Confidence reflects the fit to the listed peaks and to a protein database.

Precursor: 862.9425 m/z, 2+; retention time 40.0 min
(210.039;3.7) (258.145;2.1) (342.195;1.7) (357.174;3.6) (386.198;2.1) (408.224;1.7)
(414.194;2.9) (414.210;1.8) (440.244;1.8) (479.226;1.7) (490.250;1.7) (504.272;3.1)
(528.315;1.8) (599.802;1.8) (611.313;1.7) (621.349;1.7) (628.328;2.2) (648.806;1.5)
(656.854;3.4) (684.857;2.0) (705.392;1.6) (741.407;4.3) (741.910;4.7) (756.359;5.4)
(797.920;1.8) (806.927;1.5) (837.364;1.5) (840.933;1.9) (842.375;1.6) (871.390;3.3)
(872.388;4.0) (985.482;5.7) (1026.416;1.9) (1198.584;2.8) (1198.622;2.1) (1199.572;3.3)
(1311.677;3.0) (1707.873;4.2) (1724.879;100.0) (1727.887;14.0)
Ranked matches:
1) DQLGLTLLDHDETVR (almost certain)
PTMs: none
Chemical formula: C73H121N21O27
Monoisotopic mass: 1723.8741 Da
Precursor error: -2.1 ppm
Intensity explained: 65%
Bonds covered: 8 of 14
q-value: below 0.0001
Protein match: 3-ketoacyl-CoA thiolase (CCNA_00075, A0A0H3C565)
Residues the ladder does not order: D1-L3, H10-D11, E12-R15
Fragment ions:
* 1724.88 = p
* 756.36 = y6
* 741.41 = b7
* 357.17 = b3
* 871.39 = y7
* 504.27 = y4
* 1311.68 = y11
* 414.19 = b4
* 628.33 = b6
* 1198.62 = y10
* 386.20 = a4
* 684.86 = y12++
* 599.80 = y10++
* 611.31 = b11++

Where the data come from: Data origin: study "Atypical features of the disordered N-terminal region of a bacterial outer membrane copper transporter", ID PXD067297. This one is from Caulobacter vibrioides NA1000. Peptides were produced with trypsin as the protease. MS used: timsTOF Pro.